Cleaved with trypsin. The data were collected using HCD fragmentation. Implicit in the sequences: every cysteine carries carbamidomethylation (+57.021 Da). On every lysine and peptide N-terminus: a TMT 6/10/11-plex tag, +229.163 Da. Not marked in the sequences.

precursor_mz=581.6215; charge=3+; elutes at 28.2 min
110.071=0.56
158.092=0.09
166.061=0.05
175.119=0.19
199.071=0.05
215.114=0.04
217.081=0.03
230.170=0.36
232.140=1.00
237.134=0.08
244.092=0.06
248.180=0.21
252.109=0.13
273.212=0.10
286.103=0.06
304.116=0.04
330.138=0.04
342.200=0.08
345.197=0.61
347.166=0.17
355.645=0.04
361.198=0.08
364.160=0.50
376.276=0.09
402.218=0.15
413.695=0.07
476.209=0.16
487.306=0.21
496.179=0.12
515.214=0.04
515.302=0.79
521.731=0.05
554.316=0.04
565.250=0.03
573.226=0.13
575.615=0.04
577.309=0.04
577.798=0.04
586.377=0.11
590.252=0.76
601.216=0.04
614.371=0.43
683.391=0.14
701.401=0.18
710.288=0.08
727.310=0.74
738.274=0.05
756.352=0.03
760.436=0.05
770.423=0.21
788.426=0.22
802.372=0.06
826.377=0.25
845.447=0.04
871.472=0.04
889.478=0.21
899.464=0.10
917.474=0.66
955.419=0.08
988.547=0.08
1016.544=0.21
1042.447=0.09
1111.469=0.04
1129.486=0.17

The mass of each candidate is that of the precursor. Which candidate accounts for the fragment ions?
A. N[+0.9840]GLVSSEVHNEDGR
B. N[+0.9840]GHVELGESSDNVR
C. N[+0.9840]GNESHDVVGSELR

The answer is A, N[+0.9840]GLVSSEVHNEDGR. Matched b and y ions by option: 23 for A, 3 for B and 3 for C.

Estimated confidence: 0.99
Fragment ions: imm H 110.071 | y1-NH3 158.092 | y1 175.119 | internal-SE-H2O 199.071 | y2-NH3 215.114 | internal-SE 217.081 | intact tag 230.170 | y2 232.140 | internal-VH 237.134 | internal-NE 244.092 | internal-HN 252.109 | internal-SSE-H2O 286.103 | internal-SSE 304.116 | y3-NH3 330.138 | b1 345.197 | y3 347.166 | y6-NH3(2+) 355.645 | y6(2+) 364.160 | b2 402.218 | y7(2+) 413.695 | y4 476.209 | a3 487.306 | internal-HNED 496.179 | b3 515.302 | y9(2+) 521.731 | y10(2+) 565.250 | y5-NH3 573.226 | precursor-H2O(3+) 575.615 | b9(2+) 577.309 | a4 586.377 | y5 590.252 | b4 614.371 | b5-H2O 683.391 | b5 701.401 | y6-NH3 710.288 | y6 727.310 | a6 760.436 | b6-H2O 770.423 | b6 788.426 | y7 826.377 | a7 889.478 | b7-H2O 899.464 | b7 917.474 | y8 955.419 | a8 988.547 | b8 1016.544 | y9 1042.447 | y10-H2O 1111.469 | y10 1129.486